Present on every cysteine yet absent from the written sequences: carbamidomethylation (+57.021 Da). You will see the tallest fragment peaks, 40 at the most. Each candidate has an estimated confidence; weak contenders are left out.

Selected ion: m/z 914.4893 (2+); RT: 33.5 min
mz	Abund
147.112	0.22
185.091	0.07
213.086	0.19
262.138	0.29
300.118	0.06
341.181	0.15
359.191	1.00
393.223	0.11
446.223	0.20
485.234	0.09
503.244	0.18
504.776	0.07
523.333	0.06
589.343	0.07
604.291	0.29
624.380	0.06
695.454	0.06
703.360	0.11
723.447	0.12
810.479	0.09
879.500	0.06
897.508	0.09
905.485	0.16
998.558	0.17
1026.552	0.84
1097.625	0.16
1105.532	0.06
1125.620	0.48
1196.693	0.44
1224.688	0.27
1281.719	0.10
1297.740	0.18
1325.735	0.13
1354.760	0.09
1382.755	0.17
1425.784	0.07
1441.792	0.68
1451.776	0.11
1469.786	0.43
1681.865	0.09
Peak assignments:
147.112  y1 +K
262.138  y2 +D
359.191  y3 +P
446.223  y4 +S
503.244  y5 +G
604.291  y6 +T
703.360  y7 +V
1105.532  y11
523.333  b5
624.380  b6 +T
723.447  b7 +V
810.479  b8 +S
897.508  b9 +S
1026.552  b10 +E
1125.620  b11 +V
1224.688  b12 +V
1325.735  b13 +T
1382.755  b14 +G
1469.786  b15 +S
1681.865  b17 +PD
341.181  y3-H2O
485.234  y5-H2O
393.223  b4-NH3
879.500  b9-H2O
504.776  b10-H2O²⁺
1451.776  b15-H2O
695.454  a7
998.558  a10
1097.625  a11
1196.693  a12
1297.740  a13
1354.760  a14
1441.792  a15
905.485  prec-H2O²⁺
185.091  int. SP
213.086  int. PD
300.118  int. SPD
Interpretation: [Delta:H(2)C(2)]-RGLGITVSSEVVTGSPDK (medium, 70%)

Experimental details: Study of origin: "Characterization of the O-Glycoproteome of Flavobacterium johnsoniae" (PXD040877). Organism of origin: Flavobacterium johnsoniae UW101. The sample: strain: UW101; material: soluble fraction; extract: SDS-PAGE gel bands, trypsin digest. The protease used was trypsin. Mass spectrometer: Orbitrap Fusion Lumos.